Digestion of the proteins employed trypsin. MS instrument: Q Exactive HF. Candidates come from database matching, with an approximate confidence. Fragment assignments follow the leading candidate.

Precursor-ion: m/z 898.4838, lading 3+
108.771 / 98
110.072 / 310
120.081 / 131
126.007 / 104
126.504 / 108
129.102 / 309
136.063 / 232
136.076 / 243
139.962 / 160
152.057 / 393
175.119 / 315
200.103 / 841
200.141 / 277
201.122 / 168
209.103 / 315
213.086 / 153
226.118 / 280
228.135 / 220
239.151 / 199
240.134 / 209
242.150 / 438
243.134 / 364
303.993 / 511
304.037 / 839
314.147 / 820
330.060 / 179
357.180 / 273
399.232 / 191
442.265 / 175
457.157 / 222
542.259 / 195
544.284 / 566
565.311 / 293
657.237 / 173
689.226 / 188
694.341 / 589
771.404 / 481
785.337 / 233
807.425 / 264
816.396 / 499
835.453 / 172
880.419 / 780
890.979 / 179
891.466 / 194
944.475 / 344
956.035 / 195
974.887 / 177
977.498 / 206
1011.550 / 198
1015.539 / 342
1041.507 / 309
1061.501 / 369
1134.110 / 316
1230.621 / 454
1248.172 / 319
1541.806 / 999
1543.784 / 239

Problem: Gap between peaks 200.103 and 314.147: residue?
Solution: The step is 114.044; asparagine (N) has residue mass 114.043 and matches it.

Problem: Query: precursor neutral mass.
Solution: The neutral mass is 2692.430 Da, from (m/z − 1.00728) × 3.

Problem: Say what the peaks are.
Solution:
110.072: immonium H
136.076: immonium Y
175.119: y1
200.103: b2
314.147: b3
542.259: b5
565.311: y4
694.341: y5
771.404: y13^2
807.425: y6
835.453: y14^2
890.979: y15-17^2
956.035: y16^2
1011.550: y17-17^2
1015.539: y8
1134.110: y19^2
1230.621: y10
1541.806: y13

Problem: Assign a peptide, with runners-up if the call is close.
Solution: AQNIDIQIQKPTISQAHIELYNR (prob. 99%)

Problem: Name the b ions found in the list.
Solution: b2, b3 and b5.

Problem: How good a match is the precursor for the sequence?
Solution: Theoretical m/z = 898.4838, thus error = 0.0 ppm.

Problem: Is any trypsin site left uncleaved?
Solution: Count: 0.